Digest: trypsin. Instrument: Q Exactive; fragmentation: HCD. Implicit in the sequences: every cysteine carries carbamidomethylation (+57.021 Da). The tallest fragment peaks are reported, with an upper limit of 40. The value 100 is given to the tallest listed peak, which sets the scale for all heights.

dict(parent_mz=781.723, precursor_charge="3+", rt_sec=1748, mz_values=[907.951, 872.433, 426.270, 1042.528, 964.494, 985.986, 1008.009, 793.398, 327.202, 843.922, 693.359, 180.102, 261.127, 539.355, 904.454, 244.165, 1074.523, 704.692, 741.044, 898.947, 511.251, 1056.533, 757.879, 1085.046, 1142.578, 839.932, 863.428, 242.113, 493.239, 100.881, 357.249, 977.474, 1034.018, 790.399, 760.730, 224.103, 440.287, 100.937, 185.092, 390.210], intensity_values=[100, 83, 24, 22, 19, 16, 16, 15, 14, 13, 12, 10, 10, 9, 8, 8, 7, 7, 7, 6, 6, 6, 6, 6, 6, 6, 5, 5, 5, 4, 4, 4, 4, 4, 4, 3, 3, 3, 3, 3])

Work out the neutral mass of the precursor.
It is 2342.147 Da, since (m/z − 1.00728) × 3 gives that value.

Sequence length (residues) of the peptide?
24 residues.

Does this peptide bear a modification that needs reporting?
No modifications to list.

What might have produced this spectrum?
* SSGPSLAGTAESRPQTPLSEASGR, probability 0.99

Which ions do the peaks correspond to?
185.092 = internal PS | 224.103 = internal SGP-H2O | 242.113 = internal SGP | 390.210 = y4 | 511.251 = b6-H2O | 693.359 = y13++ | 704.692 = y21+++ | 757.879 = y14++ | 793.398 = y15++ | 843.922 = y16++ | 863.428 = y17-H2O++ | 872.433 = y17++ | 898.947 = y18-H2O++ | 907.951 = y18++ | 964.494 = y19++ | 977.474 = b20++ | 1008.009 = y20++ | 1142.578 = y11